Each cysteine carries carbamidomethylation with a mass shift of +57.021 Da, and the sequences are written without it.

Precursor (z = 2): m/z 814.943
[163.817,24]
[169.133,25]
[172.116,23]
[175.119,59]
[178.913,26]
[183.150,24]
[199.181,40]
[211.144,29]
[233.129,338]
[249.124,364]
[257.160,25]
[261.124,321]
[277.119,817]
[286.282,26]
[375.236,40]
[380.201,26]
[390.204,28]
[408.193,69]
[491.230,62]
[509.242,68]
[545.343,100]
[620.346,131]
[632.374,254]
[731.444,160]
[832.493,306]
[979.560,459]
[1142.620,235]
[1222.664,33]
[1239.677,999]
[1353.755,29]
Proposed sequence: FEIPYFTVSGITVR 99%
Modified residues: none | Chemical formula: C78H117N17O21 | Matched intensity: 94% | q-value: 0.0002 | Measured neutral mass: 1627.871 Da | Order taken from the database: F1-E2, G10-I11, T12-V13
Labelled peaks: 175.119 (y1+) | 375.236 (y3+) | 545.343 (y5+) | 632.374 (y6+) | 731.444 (y7+) | 832.493 (y8+) | 979.560 (y9+) | 1142.620 (y10+) | 1239.677 (y11+) | 620.346 (y11++) | 277.119 (b2+) | 390.204 (b3+) | 257.160 (y2-NH3+) | 249.124 (a2+) | 183.150 (IP-CO internal) | 211.144 (IP internal) | 233.129 (PY-CO internal) | 261.124 (PY internal) | 408.193 (PYF internal) | 509.242 (PYFT internal)

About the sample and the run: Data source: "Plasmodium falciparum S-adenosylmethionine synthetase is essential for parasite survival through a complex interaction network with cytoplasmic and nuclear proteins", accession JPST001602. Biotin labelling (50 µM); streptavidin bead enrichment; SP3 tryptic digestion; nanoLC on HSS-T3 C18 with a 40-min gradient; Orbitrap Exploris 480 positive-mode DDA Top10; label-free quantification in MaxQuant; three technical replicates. Conditions of this sample: organism: Plasmodium falciparum; strain: NF54; extract: streptavidin pull-down of biotinylated proteins; method: nanoLC-MS/MS Orbitrap Exploris 480 DDA positive mode. Peptides were generated by digestion with trypsin. Ion dissociation was performed by HCD.